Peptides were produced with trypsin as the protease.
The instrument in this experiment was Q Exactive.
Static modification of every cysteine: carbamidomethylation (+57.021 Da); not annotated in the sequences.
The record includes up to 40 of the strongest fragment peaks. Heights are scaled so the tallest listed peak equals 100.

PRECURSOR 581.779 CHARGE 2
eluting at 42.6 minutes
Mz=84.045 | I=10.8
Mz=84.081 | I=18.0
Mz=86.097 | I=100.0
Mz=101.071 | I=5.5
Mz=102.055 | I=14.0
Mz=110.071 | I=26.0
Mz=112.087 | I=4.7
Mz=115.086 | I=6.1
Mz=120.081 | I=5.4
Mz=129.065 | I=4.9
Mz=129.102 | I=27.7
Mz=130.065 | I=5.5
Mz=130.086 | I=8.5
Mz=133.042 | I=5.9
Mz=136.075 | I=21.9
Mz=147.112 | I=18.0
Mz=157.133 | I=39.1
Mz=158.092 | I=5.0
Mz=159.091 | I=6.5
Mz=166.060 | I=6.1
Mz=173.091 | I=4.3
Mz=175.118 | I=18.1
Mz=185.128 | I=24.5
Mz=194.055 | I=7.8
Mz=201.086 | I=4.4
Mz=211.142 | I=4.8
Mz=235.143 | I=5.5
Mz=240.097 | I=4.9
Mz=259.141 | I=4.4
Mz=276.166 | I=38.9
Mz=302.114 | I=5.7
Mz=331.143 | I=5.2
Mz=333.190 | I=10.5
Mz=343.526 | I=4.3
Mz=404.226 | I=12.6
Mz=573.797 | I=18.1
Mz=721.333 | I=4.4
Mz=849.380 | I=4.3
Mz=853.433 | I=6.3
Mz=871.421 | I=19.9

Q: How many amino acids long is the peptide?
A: Length: 10 residues.

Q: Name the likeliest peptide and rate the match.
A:
1. LAEDACVAWK (prob. 0.99)

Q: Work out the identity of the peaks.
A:
imm. L/I: 86.097
a2: 157.133
y1-H2O: 129.102
b2: 185.128
y1: 147.112
imm. K-NH3: 84.081
imm. E: 102.055
y3: 404.226
imm. E-H2O: 84.045
y2: 333.190
y1-NH3: 130.086
imm. W: 159.091
imm. C(cam): 133.042
int. ACV: 331.143
int. AE: 201.086
int. AE-CO: 173.091
y7: 849.380

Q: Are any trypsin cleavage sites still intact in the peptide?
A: None present.

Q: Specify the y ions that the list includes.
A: y1, y2, y3 and y7.

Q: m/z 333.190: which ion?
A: The peak at m/z 333.190 is y2: the last 2 residues (WK), charge 1+.

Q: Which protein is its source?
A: Putative Trehalose-phosphatase (NITMOv2_2495, A0A0K2GD95), residues 102 to 111.